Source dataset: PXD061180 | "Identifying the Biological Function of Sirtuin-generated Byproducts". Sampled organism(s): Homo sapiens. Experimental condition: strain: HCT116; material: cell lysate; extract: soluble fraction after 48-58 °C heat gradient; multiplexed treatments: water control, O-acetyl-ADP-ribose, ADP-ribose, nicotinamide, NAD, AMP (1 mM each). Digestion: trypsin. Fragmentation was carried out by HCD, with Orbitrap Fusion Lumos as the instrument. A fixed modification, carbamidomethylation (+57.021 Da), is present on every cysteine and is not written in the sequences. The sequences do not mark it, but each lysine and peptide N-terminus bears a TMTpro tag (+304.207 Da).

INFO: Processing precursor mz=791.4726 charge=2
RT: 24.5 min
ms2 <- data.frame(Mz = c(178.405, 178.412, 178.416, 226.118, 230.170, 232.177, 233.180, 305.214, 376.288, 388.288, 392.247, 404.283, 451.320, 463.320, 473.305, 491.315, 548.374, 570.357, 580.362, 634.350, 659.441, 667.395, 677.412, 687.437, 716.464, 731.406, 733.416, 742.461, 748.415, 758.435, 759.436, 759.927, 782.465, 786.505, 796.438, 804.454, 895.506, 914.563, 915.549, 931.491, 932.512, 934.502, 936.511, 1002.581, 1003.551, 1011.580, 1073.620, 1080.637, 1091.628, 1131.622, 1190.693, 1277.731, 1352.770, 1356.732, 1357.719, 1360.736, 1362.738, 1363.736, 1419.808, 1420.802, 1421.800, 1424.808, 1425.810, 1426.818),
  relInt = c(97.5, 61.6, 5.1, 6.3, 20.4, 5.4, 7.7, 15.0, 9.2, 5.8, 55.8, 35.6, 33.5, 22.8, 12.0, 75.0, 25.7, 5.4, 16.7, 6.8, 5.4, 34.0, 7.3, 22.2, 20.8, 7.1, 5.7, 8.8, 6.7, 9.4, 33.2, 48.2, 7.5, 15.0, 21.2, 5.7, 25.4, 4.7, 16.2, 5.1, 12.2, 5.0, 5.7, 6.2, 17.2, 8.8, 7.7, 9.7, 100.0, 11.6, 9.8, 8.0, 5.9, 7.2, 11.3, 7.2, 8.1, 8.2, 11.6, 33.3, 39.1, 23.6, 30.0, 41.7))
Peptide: SVPVVESEK
Estimated confidence: 99%
Also possible: none
Modifications: only the fixed ones
Formula: C58[13C]14H122N12[15N]4O22
Intensity explained: 41%
Backbone bonds with an ion: 7 of 8
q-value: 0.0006
Protein match: Spliceosome-associated protein CWC27 homolog (CWC27, Q6UX04)
Organism: Homo sapiens
Termini: one end was not made by the enzyme
Order not shown by the fragments: P3-V4
What each peak is: 305.214 [cleaved tag], 392.247 [b1], 451.320 [y1], 463.320 [a2], 473.305 [b2-H2O], 491.315 [b2], 570.357 [b3-H2O], 580.362 [y2], 659.441 [a4], 667.395 [y3], 687.437 [b4], 782.465 [prec-H2O 2+], 786.505 [b5], 796.438 [y4], 895.506 [y5], 915.549 [b6], 1002.581 [b7], 1073.620 [y7-H2O], 1091.628 [y7], 1131.622 [b8], 1190.693 [y8]